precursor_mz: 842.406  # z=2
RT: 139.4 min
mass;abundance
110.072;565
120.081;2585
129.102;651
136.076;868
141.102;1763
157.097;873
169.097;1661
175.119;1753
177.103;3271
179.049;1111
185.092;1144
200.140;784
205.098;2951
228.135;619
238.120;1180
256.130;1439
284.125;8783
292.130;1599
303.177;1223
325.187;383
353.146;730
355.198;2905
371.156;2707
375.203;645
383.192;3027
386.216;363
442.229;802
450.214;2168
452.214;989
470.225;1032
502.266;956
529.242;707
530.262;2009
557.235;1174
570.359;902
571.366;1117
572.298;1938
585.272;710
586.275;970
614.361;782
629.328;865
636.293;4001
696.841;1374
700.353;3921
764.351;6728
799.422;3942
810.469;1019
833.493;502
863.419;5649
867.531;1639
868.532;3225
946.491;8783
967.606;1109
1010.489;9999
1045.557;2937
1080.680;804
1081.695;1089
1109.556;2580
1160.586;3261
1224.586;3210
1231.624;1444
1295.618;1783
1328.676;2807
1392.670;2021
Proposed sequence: GFSPADVFVQWM(+15.99)QR
Estimated probability: 0.99
Other possibilities: none close
Modifications: oxidation on M12
Molecular formula: C77H110N20O21S
Calculated monoisotopic mass: 1682.7875 Da
Matched intensity: 76%
Backbone bonds with an ion: 12 of 13
Measured neutral mass: 1682.797 Da
Ions assigned:
120.081 → imm(F)
175.119 → y1
177.103 → a2
205.098 → b2
238.120 → internal-SPA-H2O
256.130 → internal-SPA
284.125 → internal-PAD
292.130 → b3
303.177 → y2
371.156 → internal-SPAD
375.203 → internal-FVQ
383.192 → internal-PADV
386.216 → y3-CH4SO
450.214 → y3
530.262 → internal-PADVF
557.235 → b6-H2O
572.298 → y4-CH4SO
629.328 → internal-PADVFV
636.293 → y4
696.841 → y11++
700.353 → y5-CH4SO
764.351 → y5
799.422 → y6-CH4SO
863.419 → y6
946.491 → y7-CH4SO
1010.489 → y7
1045.557 → y8-CH4SO
1109.556 → y8
1160.586 → y9-CH4SO
1224.586 → y9
1231.624 → y10-CH4SO
1295.618 → y10
1328.676 → y11-CH4SO
1392.670 → y11

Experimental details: Taxon: Homo sapiens. Recorded for this sample: material: stimulated saliva; extract: LysC and trypsin digest; method: nano-LC C18 reversed phase, Q Exactive HF, top12 DDA HCD. Peptides were fragmented with HCD.